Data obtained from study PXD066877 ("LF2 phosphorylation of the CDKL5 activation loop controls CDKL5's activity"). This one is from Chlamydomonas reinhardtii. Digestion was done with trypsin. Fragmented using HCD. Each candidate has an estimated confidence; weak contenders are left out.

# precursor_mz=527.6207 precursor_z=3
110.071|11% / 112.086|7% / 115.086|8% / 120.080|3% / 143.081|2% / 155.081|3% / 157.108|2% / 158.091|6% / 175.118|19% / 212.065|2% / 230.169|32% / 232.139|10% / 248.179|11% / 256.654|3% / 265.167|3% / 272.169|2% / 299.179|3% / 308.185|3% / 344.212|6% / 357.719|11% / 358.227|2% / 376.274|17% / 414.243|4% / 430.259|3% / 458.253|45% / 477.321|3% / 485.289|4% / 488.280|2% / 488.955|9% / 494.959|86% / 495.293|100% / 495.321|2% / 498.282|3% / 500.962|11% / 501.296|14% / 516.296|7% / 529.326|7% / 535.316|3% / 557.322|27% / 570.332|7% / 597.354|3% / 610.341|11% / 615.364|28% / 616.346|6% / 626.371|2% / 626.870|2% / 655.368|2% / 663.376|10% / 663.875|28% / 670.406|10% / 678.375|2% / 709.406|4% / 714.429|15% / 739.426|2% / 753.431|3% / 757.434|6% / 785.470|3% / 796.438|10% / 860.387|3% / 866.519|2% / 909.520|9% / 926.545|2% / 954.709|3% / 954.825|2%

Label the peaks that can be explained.
112.086 → immonium R-NH3
157.108 → y(1)-H2O
158.091 → y(1)-NH3
175.118 → y(1)
230.169 → whole tag
232.139 → y(2)
344.212 → b(1)
414.243 → y(4)-H3PO4
430.259 → a(2)
458.253 → b(2)
494.959 → prec-H3PO4^3+
495.293 → prec-H3PO4^3+ isotope
529.326 → a(3)
535.316 → b(8)^2+
557.322 → b(3)
570.332 → y(11)-H3PO4^2+
626.371 → b(10)-H3PO4^2+
626.870 → b(10)-H3PO4^2+ isotope
670.406 → b(4)
739.426 → b(5)-H2O
757.434 → b(5)
926.545 → y(9)-H3PO4

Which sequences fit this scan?
(+229.16)-NNVLSVGRLS(+79.97)GR
Confidence: 0.99
Not ruled out: none

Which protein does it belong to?
Uncharacterized protein (CHLRE_12g486650v5, A0A2K3D2F4), residues 310 to 321.

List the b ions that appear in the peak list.
b1, b2, b3, b4, b5 and b8.

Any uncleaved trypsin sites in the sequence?
1 skipped, after R8.